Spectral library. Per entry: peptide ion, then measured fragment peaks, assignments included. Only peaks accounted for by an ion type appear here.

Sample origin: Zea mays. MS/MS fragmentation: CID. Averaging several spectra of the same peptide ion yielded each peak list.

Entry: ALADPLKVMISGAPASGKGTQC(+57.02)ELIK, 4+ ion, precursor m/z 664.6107
256.164	69	b(3)
260.195	25	y(2)
339.236	67	int(PLK)
371.191	129	b(4)
404.751	45	b(8)(2+)
438.306	25	int(PLKV)
463.576	504	y(13)(3+)
470.270	96	b(9)(2+)
470.770	102	b(9)(2+) 13C
526.812	109	b(10)(2+)
535.276	64	y(16)(3+)
570.329	95	b(11)(2+)
572.967	69	y(17)(3+)
581.329	48	b(6)
589.835	147	b(12)-H2O(2+)
598.838	84	b(12)(2+)
610.816	45	y(11)(2+)
634.356	112	b(13)(2+)
646.335	48	y(12)(2+)
646.845	48	y(25)(4+)
660.105	24	parent-H2O(4+)
682.432	25	int(PLKVMI)
694.861	999	y(13)(2+)
730.382	62	y(14)(2+)
730.884	71	y(14)(2+) 13C
758.893	283	y(15)(2+)
762.414	164	y(22)(3+)
802.406	481	y(16)(2+)
808.492	158	b(8)
824.434	270	y(24)(3+)
858.951	150	y(17)(2+)
939.531	162	b(9)
1052.618	49	b(10)
1053.618	51	b(10) 13C
1267.712	40	b(13)
ID confidence: 0.99

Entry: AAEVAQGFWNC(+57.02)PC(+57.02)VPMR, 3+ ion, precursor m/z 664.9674
272.118	98	b(3)
371.187	103	b(4)
380.177	109	y(6)(2+)
403.204	292	y(3)
442.221	93	b(5)
502.272	92	y(4)
570.275	101	b(6)
662.301	236	y(5)
746.374	82	a(8)
756.363	49	b(8)-H2O
759.351	999	y(6)
774.364	125	b(8)
776.327	100	y(12)(2+)
919.386	136	y(7)
960.441	68	b(9)
1033.424	104	y(8)
1219.494	28	y(9)
ID confidence: 0.99

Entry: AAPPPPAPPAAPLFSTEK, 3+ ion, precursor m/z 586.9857
377.197	73	y(3)
411.217	232	y(7)(2+)
464.228	157	y(4)
530.782	147	y(10)(2+)
579.304	332	y(11)(2+)
611.293	472	y(5)
711.875	194	y(14)(2+)
724.376	328	y(6)
760.402	146	y(15)(2+)
821.429	999	y(7)
892.466	257	y(8)
963.502	173	y(9)
1060.553	339	y(10)
1157.601	111	y(11)
ID confidence: 0.99

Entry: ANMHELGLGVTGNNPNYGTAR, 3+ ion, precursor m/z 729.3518
273.114	53	int(TGN)
387.155	65	int(TGNN)
389.689	127	y(7)(2+)
404.219	148	y(4)
511.750	56	b(10)(2+)
562.273	118	b(11)(2+)
567.281	110	y(5)
574.250	87	y(11)-NH3(2+)
582.765	173	y(11)(2+)
583.219	94	b(5)
590.785	54	b(12)(2+)
647.804	76	b(13)(2+)
681.322	139	y(6)
696.308	213	b(6)
704.826	205	b(14)(2+)
723.667	352	parent-NH3(3+)
753.321	110	b(7)
778.373	999	y(7)
866.406	156	b(8)
892.412	188	y(8)
923.427	355	b(9)
1006.458	104	y(9)
1022.495	227	b(10)
1046.453	79	y(10)-NH3
1063.478	171	y(10)
1123.540	84	b(11)
1147.494	55	y(11)-NH3
1164.524	118	y(11)
ID confidence: 0.99